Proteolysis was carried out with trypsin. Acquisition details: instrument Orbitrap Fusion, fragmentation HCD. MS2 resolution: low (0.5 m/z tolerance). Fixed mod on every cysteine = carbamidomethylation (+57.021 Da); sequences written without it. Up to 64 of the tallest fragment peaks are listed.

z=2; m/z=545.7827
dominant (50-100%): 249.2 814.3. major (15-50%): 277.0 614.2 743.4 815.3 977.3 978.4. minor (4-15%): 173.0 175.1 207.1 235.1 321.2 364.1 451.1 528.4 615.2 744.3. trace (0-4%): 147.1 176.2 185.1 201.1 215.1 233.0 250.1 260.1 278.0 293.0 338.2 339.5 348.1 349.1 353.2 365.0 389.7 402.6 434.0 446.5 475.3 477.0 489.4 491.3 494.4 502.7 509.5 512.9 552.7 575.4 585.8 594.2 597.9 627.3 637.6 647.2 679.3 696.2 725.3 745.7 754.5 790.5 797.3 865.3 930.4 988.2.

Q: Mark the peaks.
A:
175.1  y1
249.2  a2
277.0  b2
321.2  y2-NH3
338.2  y2
348.1  b3
451.1  y3
477.0  b4
614.2  y4
615.2  y4 iso1
743.4  y5
744.3  y5 iso1
797.3  y6-NH3
814.3  y6
815.3  y6 iso1
977.3  y7
978.4  y7 iso1

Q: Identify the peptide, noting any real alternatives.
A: IYAEYLYR
Est. probability: 0.99

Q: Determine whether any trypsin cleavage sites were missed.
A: Zero missed sites.

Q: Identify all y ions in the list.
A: y1, y2, y3, y4, y5, y6 and y7.

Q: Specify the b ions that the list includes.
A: b2, b3 and b4.